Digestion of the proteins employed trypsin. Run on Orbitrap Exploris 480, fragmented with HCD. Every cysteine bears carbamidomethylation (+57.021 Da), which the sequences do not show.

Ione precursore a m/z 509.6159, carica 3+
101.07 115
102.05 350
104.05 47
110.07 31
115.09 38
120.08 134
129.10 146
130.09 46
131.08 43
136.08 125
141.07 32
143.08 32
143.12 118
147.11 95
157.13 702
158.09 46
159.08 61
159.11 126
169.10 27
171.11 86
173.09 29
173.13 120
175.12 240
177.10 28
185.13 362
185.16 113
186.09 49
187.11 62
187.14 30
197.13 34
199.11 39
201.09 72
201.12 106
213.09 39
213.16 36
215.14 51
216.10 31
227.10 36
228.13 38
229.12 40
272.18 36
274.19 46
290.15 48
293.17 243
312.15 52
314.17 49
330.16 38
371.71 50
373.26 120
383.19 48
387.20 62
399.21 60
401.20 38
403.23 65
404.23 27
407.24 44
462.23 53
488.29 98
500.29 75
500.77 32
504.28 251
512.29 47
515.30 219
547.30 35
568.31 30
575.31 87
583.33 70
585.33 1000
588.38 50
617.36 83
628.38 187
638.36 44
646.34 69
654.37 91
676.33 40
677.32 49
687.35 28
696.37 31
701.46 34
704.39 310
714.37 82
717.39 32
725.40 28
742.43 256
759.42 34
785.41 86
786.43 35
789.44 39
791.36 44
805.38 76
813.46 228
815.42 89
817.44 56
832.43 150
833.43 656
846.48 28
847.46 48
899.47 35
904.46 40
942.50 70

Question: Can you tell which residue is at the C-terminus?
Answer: Arginine (R)

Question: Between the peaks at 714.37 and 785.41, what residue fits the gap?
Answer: The residue matching the gap of 71.04 is alanine (A), residue mass 71.04.

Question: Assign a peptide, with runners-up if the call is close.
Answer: KPFAAINAEPDVVR
Reliability: firm

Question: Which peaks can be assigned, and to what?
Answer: Imm-E at 102.05, Imm-F at 120.08, y1-NH3 at 158.09, y1 at 175.12, y2 at 274.19, int FAA at 290.15, y5^2 at 293.17, int PDV at 312.15, int DVV at 314.17, b7^2 at 371.71, y3 at 373.26, int PFAA at 387.20, b8^2 at 407.24, y4 at 488.29, int PFAAI at 500.29, b5 at 515.30, y5-NH3 at 568.31, y5 at 585.33, b6 at 628.38, y6-H2O at 696.37, y6 at 714.37, b7-NH3 at 725.40, b7 at 742.43, y7 at 785.41, b8 at 813.46, y8 at 899.47, b9 at 942.50

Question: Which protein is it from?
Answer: Acetyltransferase (pRL110463, Q1M5S3, Rhizobium johnstonii), residues 19 to 32 (not unique: other genes encoding it, 11).

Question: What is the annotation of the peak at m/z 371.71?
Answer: Peak m/z 371.71 -> b7^2: the first 7 residues (KPFAAIN), charge 2+.

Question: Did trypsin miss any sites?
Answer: No missed sites.

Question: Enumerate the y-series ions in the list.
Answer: y1, y2, y3, y4, y5, y6, y7 and y8.